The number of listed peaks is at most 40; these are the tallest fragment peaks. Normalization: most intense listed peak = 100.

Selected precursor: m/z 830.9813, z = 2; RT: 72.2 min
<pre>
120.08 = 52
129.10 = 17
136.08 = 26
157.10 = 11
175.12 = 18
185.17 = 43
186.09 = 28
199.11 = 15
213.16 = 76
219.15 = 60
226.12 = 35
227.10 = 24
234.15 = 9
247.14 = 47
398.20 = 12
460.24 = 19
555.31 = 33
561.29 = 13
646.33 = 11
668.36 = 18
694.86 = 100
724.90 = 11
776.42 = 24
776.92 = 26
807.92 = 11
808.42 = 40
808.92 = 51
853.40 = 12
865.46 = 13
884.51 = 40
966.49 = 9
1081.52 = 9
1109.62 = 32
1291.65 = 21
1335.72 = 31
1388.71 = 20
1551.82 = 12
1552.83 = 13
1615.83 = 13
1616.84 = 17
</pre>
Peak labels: 129.10 [y1-H2O+] | 185.17 [a2+] | 213.16 [b2+] | 234.15 [y2+] | 460.24 [y4+] | 555.31 [y10++] | 561.29 [y5+] | 668.36 [y12++] | 724.90 [y13++] | 884.51 [y8+] | 1109.62 [y10+] | 1335.72 [y12+]
What it could be:
1) VILPEPQPLLTPESK (0.99)
Share of listed intensity explained: 32% | Bonds covered: 7 of 14 | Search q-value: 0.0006 | Order not shown by the fragments: V1-I2, P4-E5, P6-Q7, P8-L10, P12-E13, S14-K15
Probable co-eluting peptide: NASPPLDLSEYDALR [z=2] - 175.12 [y1+] | 186.09 [b2+] | 808.42 [b8+] | 853.40 [y7+] | 966.49 [y8+] | 1081.52 [y9+] | 1291.65 [y11+] | 1388.71 [y12+]

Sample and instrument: Digestion enzyme: trypsin. Which instrument and fragmentation? Q Exactive HF-X and HCD.